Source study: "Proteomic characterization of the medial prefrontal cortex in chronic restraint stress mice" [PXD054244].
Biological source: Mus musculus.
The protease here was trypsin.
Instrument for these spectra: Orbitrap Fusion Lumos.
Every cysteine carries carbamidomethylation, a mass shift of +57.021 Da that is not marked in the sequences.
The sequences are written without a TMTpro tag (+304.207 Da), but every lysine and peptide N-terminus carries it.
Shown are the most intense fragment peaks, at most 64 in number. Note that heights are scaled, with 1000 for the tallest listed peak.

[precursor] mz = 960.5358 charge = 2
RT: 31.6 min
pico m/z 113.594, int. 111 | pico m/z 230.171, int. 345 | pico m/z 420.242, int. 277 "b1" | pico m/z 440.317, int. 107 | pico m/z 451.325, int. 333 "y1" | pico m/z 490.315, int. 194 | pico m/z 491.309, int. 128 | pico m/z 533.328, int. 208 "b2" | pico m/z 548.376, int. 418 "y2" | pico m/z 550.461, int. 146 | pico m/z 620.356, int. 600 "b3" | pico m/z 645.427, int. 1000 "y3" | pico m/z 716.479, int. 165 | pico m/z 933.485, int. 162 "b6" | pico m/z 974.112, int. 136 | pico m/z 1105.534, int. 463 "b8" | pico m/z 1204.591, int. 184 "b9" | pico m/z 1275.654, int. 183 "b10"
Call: DLSPSEGDVAPPK (99%)
Modifications: only the fixed ones
Chemical formula: C72[13C]14H140N16[15N]4O28
Theoretical neutral mass: 1919.0497 Da
Precursor error: +3.8 ppm
Backbone bonds with an ion: 9 of 12
Species: Mus musculus